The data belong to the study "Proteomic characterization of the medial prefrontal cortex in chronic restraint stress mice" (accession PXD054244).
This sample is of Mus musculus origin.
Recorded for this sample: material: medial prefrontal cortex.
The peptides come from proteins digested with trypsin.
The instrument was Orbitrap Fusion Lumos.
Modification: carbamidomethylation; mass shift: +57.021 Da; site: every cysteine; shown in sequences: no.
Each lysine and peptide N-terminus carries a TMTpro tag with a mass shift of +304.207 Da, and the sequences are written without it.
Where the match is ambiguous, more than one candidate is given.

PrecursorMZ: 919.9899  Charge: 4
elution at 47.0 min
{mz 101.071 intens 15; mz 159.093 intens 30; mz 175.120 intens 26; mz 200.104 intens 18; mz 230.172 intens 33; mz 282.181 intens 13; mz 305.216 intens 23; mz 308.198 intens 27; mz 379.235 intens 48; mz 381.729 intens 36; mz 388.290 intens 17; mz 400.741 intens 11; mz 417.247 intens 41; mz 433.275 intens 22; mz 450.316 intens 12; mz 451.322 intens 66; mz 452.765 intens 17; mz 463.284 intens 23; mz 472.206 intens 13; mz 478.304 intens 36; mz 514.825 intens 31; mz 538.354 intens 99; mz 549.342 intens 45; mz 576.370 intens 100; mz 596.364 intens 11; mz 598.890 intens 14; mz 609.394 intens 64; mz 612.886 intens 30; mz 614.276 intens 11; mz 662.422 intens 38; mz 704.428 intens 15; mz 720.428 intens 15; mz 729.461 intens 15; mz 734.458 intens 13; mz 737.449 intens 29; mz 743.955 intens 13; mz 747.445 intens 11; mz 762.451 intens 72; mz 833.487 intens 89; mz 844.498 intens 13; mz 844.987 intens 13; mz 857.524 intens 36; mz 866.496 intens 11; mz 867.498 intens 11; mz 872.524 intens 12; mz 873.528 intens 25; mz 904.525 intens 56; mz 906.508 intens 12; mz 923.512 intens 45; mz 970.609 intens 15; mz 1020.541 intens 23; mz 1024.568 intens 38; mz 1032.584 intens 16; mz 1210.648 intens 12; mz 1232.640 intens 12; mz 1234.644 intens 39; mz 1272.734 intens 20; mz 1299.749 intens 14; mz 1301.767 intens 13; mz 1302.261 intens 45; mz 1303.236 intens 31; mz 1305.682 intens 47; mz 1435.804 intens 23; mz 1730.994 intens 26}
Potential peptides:
1. SALWAAQSDAPPLAVAPTASDAASVTGEQASK, probability 0.99
Modified residues: only the fixed ones | Molecular formula: C148[13C]14H260N38[15N]4O54 | Calculated monoisotopic mass: 3675.9241 Da | Share of listed intensity explained: 60% | Bond coverage: 15 of 31 | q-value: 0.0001 | Protein's organism: Mus musculus | Order not fixed by the main ion series: S1-A2, S8-D9, P11-V25
Marked peaks:
101.071,immonium Q
159.093,immonium W
200.104,internal AQ
282.181,internal PLA
305.216,cleaved tag
308.198,internal PPL
379.235,internal APPL
451.322,y1
463.284,b2
472.206,internal PTASD
478.304,internal PPLAV
538.354,y2
549.342,internal PPLAVA
576.370,b3
609.394,y3
720.428,y4-NH3
734.458,a4
737.449,y4
762.451,b4
833.487,b5
866.496,y5
867.498,y5 M+1
904.525,b6
923.512,y6
1024.568,y7
1032.584,b7
1234.644,b9
1305.682,b10